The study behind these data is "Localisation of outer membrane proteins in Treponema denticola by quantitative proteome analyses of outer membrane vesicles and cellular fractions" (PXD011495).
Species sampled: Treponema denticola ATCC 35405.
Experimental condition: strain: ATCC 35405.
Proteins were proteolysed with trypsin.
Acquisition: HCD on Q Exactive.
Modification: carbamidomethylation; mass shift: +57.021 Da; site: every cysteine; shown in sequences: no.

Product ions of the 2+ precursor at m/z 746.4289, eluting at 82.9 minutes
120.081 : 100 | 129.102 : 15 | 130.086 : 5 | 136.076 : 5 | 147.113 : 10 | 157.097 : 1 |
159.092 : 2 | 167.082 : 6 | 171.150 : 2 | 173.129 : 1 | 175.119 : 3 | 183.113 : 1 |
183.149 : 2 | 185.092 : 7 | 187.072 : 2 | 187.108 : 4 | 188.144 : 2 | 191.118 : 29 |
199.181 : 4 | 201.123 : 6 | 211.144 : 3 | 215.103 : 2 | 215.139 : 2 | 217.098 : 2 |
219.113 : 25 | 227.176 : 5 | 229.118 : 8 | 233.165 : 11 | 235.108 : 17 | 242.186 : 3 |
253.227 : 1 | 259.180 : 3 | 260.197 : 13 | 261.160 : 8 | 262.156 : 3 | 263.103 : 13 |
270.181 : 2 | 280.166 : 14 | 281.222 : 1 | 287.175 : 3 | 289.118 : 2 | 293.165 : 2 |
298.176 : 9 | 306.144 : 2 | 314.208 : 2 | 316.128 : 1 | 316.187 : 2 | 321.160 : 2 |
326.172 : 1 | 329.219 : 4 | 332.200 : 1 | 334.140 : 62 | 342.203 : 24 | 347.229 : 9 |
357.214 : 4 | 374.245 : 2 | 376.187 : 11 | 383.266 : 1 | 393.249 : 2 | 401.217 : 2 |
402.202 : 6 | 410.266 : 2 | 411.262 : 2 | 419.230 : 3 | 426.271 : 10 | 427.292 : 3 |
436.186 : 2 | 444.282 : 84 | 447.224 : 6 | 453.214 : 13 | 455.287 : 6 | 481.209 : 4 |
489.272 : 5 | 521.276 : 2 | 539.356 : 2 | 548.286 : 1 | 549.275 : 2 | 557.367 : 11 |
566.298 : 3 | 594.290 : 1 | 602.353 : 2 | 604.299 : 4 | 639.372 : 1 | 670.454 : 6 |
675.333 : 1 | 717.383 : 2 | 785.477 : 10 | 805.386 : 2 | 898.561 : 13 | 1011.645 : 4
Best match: FADFILDILPSLK 0.99
Chemical formula: C73H114N14O19 | Calculated mass: 1490.8385 Da | Cleavages seen: 11 of 12 | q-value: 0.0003 | From protein: Cytidylyltransferase domain protein (TDE_1917, Q73LE8) | Position in protein: 342-354 | Organism: Treponema denticola | Neutral mass: 1490.843 Da
Annotated peaks: 120.081 (F immonium), 444.282 (y4+), 334.140 (b3+), 191.118 (a2+), 219.113 (b2+), 342.203 (int. ILD), 235.108 (int. DF-CO), 129.102 (y1-H2O+), 280.166 (int. LPS-H2O), 263.103 (int. DF), 898.561 (y8+), 260.197 (y2+), 453.214 (a4+), 376.187 (int. DFI), 233.165 (int. FI-CO), 557.367 (y5+), 426.271 (y4-H2O+), 147.113 (y1+), 785.477 (y7+), 298.176 (int. LPS), 347.229 (y3+), 261.160 (int. FI), 229.118 (int. LD), 185.092 (int. PS), 167.082 (int. PS-H2O), 455.287 (int. ILDI), 447.224 (int. ADFI), 201.123 (int. SL), 670.454 (y6+), 130.086 (y1-NH3+), 489.272 (int. DFIL), 227.176 (int. IL), 1011.645 (y9+), 481.209 (b4+), 199.181 (int. IL-CO), 329.219 (y3-H2O+), 242.186 (y2-H2O+), 211.144 (int. LP), 566.298 (a5+), 183.149 (int. LP-CO), 306.144 (a3+), 187.072 (int. AD), 539.356 (y5-H2O+), 411.262 (int. ILPS), 374.245 (int. FIL), 594.290 (b5+), 157.097 (int. PS-CO), 316.128 (b3-H2O+), 173.129 (int. SL-CO), 183.113 (int. SL-H2O)